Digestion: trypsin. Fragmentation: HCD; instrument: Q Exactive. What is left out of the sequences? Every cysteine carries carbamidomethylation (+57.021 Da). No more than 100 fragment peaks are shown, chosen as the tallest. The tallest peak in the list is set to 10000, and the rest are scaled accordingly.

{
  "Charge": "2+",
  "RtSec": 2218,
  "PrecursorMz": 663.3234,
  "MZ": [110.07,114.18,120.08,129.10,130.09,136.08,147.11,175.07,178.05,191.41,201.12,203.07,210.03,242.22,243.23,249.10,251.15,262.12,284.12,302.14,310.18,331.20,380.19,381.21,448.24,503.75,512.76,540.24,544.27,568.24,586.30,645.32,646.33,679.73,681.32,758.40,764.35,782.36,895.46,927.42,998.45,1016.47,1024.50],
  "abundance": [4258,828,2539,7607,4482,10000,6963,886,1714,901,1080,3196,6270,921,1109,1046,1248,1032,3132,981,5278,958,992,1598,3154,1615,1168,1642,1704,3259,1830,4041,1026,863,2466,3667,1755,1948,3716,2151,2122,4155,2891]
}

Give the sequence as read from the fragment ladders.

The precursor, m/z 663.3234 with charge state 2+, has neutral mass 1324.632 Da.

We read the y series from the C-terminus, starting from water plus a proton (19.018):
y1 147.11: +128.09 = K
y2 310.18: +163.07 = Y
y3 381.21: +71.03 = A
y4 544.27: +163.06 = Y
y5 645.32: +101.05 = T
y6 758.40: +113.08 = L/I
y7 895.46: +137.06 = H
y8 1024.50: +129.04 = E
The gap from the last y ion to the whole peptide (MH+) is 301.14, which corresponds to a gap of unknown composition

The b-ion series, read from the N-terminus, with a start of 1.007 (one proton):
b2 203.07: +202.06 = a gap that fits A + M, or D + S (order open)
b3 302.14: +99.07 = V
b5 568.24: +266.10 = a gap that fits E + H (order open)
b6 681.32: +113.08 = L/I
b7 782.36: +101.04 = T
b9 1016.47: +234.11 = a gap that fits A + Y, or F + S, or H + P (order open)
Delta (MH+ - H2O - last b): 291.16 = a gap that fits K + Y (order open)

Sequence with mass gaps: <gap 202.06>VEHLTYAYK. Each L may be isoleucine.

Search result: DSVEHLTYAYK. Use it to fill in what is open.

The gap of 202.06 is DS, calculated 202.059.
Its calculated mass is 1324.630 Da, and the precursor gives 1324.632.

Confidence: 0.99
Peak assignments: 110.07 imm(H), 129.10 y1-H2O, 130.09 y1-NH3, 136.08 imm(Y), 147.11 y1, 175.07 a2, 203.07 b2, 251.15 internal HL, 284.12 b3-H2O, 302.14 b3, 310.18 y2, 380.19 internal EHL, 381.21 y3, 448.24 y7²⁺, 503.75 y8-H2O²⁺, 512.76 y8²⁺, 540.24 a5, 544.27 y4, 568.24 b5, 645.32 y5, 681.32 b6, 758.40 y6, 764.35 b7-H2O, 782.36 b7, 895.46 y7, 927.42 b8-H2O, 998.45 b9-H2O, 1016.47 b9, 1024.50 y8